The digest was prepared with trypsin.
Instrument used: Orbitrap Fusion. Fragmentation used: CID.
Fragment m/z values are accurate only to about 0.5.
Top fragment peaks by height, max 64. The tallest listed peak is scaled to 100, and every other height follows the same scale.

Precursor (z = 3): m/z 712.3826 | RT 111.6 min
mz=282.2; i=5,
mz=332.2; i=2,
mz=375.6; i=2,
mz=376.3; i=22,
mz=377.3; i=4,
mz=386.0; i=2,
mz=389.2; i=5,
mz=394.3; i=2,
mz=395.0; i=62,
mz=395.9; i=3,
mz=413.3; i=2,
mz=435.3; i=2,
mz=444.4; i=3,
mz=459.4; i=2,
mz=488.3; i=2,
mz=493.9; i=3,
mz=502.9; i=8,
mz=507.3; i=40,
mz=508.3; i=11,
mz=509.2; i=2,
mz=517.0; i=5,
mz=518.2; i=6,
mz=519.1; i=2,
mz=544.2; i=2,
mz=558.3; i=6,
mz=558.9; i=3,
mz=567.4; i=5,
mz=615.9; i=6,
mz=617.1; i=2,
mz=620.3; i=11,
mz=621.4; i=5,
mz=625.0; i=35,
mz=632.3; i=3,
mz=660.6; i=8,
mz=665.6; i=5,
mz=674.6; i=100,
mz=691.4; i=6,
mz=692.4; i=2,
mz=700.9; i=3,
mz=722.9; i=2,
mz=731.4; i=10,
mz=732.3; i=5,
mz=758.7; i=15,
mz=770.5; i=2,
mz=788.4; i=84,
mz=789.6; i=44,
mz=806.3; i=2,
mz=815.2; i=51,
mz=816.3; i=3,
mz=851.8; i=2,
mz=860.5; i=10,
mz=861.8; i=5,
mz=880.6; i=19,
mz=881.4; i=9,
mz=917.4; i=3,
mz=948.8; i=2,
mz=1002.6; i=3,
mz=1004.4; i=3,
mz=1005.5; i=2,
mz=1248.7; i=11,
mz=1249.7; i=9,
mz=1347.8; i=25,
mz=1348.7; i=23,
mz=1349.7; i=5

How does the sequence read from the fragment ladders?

For precursor m/z 712.3826 and charge 3+: neutral mass 2134.126 Da.

Beginning at water plus a proton (19.018), read the y ions from the C-terminus:
y1 376.3: +357.3 = K(+229.16)
y2 507.3: +131.0 = M
y3 620.3: +113.0 = L/I
y4 691.4: +71.1 = A
y5 788.4: +97.0 = P
y7 1002.6: +214.2 = a gap that fits D + V, or L/I + T (order open)
MH+ exceeds the last y ion by 1132.5, corresponding to an unread stretch

The b ladder begins at 1.007 (a proton) and is read from the N-terminus:
b ion 632.3: +631.3 = an unread stretch
b ion 731.4: +99.1 = V
b ion 860.5: +129.1 = E
b ion 917.4: +56.9 = G
b ion 1004.4: +87.0 = S
b ion 1248.7: +244.3 = a gap that fits D + E, or F + P, or L/I + M, or M(+15.99) + P (order open)
b ion 1347.8: +99.1 = V

b 1004.4 plus y 1002.6 differs from the neutral mass plus two protons by 129.1 = E
b 1248.7 plus y 1002.6 differs from the neutral mass plus two protons by 115.2 = D

Putting the steps together: <gap 631.3>VEGSEDVPALMK(tmt). This is not a full sequence. L = Leu or Ile.

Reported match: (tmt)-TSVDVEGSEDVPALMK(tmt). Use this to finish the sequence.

(tmt)-TSVD accounts for the 631.3 gap (calc. 631.338).
The peptide's calculated mass is 2134.123 Da.

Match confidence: very high
Peak labels: 376.3 is y1; 377.3 is y1 isotope; 395.0 is y5++; 444.4 is y6++; 493.9 is b8-H2O++; 502.9 is b8++; 507.3 is y2; 508.3 is y2 isotope; 567.4 is b9++; 615.9 is b10-H2O++; 620.3 is y3; 621.4 is y3 isotope; 625.0 is b10++; 632.3 is b4; 674.6 is b11++; 691.4 is y4; 692.4 is y4 isotope; 731.4 is b5; 732.3 is b5 isotope; 758.7 is b13++; 770.5 is y5-H2O; 788.4 is y5; 815.2 is b14++; 860.5 is b6; 880.6 is b15++; 917.4 is b7; 1002.6 is y7; 1004.4 is b8; 1005.5 is b8 isotope; 1248.7 is b10; 1249.7 is b10 isotope; 1347.8 is b11; 1348.7 is b11 isotope